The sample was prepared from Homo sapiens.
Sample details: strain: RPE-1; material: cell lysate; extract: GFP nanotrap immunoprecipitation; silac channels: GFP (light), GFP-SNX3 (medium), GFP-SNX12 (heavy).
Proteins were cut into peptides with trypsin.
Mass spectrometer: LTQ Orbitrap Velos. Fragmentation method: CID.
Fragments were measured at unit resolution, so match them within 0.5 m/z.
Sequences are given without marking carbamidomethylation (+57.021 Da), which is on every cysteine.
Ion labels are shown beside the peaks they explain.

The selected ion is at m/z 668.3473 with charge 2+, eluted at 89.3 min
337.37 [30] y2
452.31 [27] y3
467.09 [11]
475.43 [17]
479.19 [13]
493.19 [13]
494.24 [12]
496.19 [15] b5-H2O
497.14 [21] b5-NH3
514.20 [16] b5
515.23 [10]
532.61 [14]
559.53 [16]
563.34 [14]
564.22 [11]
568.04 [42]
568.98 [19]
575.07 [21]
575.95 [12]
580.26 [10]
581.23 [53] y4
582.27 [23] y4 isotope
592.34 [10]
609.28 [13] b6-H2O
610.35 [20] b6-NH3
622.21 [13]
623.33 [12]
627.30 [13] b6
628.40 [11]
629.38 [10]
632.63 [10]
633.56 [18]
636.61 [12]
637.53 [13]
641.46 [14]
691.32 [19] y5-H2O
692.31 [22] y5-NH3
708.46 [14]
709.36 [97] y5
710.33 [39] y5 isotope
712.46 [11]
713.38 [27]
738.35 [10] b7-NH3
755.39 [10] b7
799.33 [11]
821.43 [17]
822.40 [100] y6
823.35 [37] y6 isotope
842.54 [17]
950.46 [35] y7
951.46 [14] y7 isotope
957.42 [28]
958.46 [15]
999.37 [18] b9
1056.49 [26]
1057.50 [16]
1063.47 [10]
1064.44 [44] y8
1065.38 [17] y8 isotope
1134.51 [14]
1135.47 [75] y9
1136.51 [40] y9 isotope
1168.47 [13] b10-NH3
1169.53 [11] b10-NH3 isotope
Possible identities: {"SIANQIQEDWK[+4.0251]": "99%"}
Precursor mass error: +2.4 ppm
Matched intensity: 60%
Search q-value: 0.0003
Measured neutral mass: 1334.680 Da
Stretches of unproven order: S1-I2, W10-K11